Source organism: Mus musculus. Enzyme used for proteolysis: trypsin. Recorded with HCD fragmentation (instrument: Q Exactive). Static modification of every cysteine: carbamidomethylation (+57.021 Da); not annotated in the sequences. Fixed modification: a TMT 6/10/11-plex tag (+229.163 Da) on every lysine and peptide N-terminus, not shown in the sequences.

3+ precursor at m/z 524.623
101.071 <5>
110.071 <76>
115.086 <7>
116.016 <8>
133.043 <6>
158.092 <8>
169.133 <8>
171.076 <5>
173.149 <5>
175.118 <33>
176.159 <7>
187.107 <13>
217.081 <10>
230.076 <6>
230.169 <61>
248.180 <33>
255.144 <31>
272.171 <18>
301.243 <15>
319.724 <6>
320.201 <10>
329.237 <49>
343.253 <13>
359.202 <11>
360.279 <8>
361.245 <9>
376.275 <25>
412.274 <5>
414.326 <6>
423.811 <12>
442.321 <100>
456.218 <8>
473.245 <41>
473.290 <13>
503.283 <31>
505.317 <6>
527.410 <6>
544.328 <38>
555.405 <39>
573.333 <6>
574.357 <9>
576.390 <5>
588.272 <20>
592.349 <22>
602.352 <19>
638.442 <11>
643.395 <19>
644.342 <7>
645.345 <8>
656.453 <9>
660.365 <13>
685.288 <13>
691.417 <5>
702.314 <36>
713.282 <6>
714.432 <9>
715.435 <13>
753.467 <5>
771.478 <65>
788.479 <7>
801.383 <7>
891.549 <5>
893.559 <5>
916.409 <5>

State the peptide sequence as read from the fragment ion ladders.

Precursor neutral mass is 1570.847 Da (m/z 524.623, charge state 3+).

y series (read from the C-terminus; start 19.018, water plus a proton):
y1 175.118: +156.100 = R
y2 272.171: +97.053 = P
y3 359.202: +87.031 = S
y4 473.245: +114.043 = N
y5 588.272: +115.027 = D
y6 702.314: +114.042 = N
y7 801.383: +99.069 = V
y8 916.409: +115.026 = D
Gap between the last y ion and the whole peptide (MH+): 655.45 = an open gap

Here is the b series, read from the N-terminus and starting from a proton (1.007):
b1 329.237: +328.230 = V with the terminal +229.16
b2 442.321: +113.084 = L/I
b3 555.405: +113.084 = L/I
b4 656.453: +101.048 = T
b5 771.478: +115.025 = D

Peptide: VLITDVNDNSPR | calculated mass: 1570.852 Da. The steps do not tell L from I, so the letters chosen there are not shown by the ladders.

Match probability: 99%
Marked peaks: 158.092 y1-NH3 | 175.118 y1 | 217.081 int(TD) | 230.076 int(ND) | 230.169 tag ion | 255.144 y2-NH3 | 272.171 y2 | 301.243 a1 | 329.237 b1 | 359.202 y3 | 414.326 a2 | 442.321 b2 | 456.218 y4-NH3 | 473.245 y4 | 527.410 a3 | 555.405 b3 | 588.272 y5 | 638.442 b4-H2O | 656.453 b4 | 685.288 y6-NH3 | 702.314 y6 | 753.467 b5-H2O | 771.478 b5 | 801.383 y7 | 916.409 y8
Probably co-isolated: TAAAVAAQSGILDR (3+, m/z 524.97): 473.290 b3 | 544.328 b4 | 573.333 y5 | 643.395 b5 | 660.365 y6 | 714.432 b6